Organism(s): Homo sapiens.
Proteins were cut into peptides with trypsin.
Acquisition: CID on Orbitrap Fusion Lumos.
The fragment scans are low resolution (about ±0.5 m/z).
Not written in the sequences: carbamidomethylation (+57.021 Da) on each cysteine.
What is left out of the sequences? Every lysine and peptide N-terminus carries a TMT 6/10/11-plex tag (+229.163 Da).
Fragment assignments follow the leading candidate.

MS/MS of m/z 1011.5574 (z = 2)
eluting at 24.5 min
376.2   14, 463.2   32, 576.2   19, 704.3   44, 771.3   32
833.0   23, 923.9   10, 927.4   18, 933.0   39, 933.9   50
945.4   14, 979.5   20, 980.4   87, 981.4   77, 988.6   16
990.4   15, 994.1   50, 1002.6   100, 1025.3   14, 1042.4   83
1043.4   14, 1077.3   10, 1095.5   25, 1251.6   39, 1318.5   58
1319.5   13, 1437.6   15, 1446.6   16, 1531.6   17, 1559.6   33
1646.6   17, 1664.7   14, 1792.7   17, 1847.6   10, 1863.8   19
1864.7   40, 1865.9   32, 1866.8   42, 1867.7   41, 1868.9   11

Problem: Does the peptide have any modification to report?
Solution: Nope.

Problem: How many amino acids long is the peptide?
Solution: The peptide is 13 residues long.

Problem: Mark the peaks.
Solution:
ion	m/z
y1 +K	376.2
y2 +S	463.2
y3 +I	576.2
y4 +Q	704.3
y6 +FE	980.4
y7 +D	1095.5
y8 +R	1251.6
y10 +GE	1437.6
b5	771.3
b6 +R	927.4
b7 +D	1042.4
b9 +FE	1318.5
b10 +Q	1446.6
b11 +I	1559.6
b12 +S	1646.6
b7-NH3	1025.3
a11	1531.6
precursor-H2O 2+	1002.6
b7 M+1	1043.4
b9 M+1	1319.5

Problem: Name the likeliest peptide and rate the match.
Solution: VQQGERDFEQISK 0.99

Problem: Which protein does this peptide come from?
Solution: Sorting nexin-2 (SNX2, O60749), residues 457 to 469.

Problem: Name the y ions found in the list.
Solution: y1, y2, y3, y4, y6, y7, y8 and y10.

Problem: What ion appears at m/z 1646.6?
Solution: m/z 1646.6 corresponds to b12, i.e. the first 12 residues (VQQGERDFEQIS), charge 1+.

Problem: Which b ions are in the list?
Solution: b5, b6, b7, b9, b10, b11 and b12.